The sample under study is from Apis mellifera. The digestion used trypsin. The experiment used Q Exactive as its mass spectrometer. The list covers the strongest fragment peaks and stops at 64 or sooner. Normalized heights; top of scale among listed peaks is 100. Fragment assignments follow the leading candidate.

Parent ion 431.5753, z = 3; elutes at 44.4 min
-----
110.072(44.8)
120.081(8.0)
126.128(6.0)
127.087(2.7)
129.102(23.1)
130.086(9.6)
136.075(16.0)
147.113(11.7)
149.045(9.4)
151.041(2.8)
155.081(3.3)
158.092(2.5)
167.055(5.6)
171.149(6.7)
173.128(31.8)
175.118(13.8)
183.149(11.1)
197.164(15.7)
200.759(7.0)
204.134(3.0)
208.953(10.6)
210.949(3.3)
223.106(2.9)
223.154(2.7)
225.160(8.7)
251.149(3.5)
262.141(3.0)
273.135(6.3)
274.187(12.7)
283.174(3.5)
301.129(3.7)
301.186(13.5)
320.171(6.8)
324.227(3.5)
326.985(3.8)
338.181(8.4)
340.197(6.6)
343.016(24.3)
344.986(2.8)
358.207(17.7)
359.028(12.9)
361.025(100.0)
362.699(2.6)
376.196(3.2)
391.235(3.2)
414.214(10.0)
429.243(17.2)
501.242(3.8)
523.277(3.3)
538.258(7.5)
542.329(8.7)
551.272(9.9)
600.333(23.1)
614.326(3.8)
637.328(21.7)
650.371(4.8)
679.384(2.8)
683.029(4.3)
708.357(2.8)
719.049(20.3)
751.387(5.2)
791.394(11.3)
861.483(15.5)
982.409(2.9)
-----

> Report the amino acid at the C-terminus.
That is lysine (K).

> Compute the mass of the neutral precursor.
1291.704 Da, the result of (m/z minus 1.00728) times 3.

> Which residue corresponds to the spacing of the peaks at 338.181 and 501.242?
The spacing of 163.061 matches tyrosine (Y), whose residue mass is 163.063.

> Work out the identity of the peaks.
147.11: y1
204.13: y2
301.19: y3
358.21: y4
429.24: y5
542.33: y6
679.38: y7
340.20: y7++
338.18: b3
501.24: b4
614.33: b5
751.39: b6
376.20: b6++
129.10: y1-H2O
130.09: y1-NH3
283.17: y3-H2O
320.17: b3-H2O
173.13: a2
414.21: int(LHY)
551.27: int(HYLH)
110.07: imm(H)
136.08: imm(Y)

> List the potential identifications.
SLHYLHIAGPGK
Probability: 99%

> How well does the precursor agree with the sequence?
Calculated m/z: 431.5752; error: +0.3 ppm.